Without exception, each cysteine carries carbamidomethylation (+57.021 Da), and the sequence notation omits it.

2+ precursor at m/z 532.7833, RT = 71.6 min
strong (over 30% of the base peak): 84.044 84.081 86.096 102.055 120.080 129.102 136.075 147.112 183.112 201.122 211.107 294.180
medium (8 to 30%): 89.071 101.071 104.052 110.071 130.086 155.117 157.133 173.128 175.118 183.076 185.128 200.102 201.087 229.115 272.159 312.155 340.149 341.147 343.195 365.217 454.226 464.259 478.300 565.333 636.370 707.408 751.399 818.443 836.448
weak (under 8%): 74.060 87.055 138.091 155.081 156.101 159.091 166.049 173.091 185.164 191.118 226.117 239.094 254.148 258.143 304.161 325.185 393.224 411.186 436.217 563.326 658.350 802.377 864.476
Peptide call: EVEAASLAFK - confident
Precursor error: -2.7 ppm; Intensity explained: 67%; Species: Mytilus edulis; Order taken from the database: E1-V2
Matched peaks:
84.044,immonium E-H2O
84.081,immonium K-NH3
86.096,immonium L/I
102.055,a1
120.080,immonium F
129.102,y1-H2O
130.086,y1-NH3
147.112,y1
157.133,internal LA-CO
173.091,internal EA-CO
183.076,internal EA-H2O
185.128,internal LA
201.087,internal EA
201.122,a2
211.107,b2-H2O
229.115,b2
254.148,internal ASL-H2O
272.159,internal ASL
294.180,y2
340.149,b3-H2O
343.195,internal AASL
365.217,y3
411.186,b4-H2O
478.300,y4
565.333,y5
636.370,y6
707.408,y7
818.443,y8-H2O
836.448,y8

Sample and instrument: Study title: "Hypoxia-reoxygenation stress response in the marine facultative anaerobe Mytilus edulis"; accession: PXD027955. Material from Mytilus edulis was analysed. Conditions of this sample: material: digestive gland mitochondria; extract: phosphoprotein enrichment; treatment: hypoxia-reoxygenation (10 min anoxia, 15 min reoxygenation). Proteins were proteolysed with trypsin. Instrument = Q Exactive.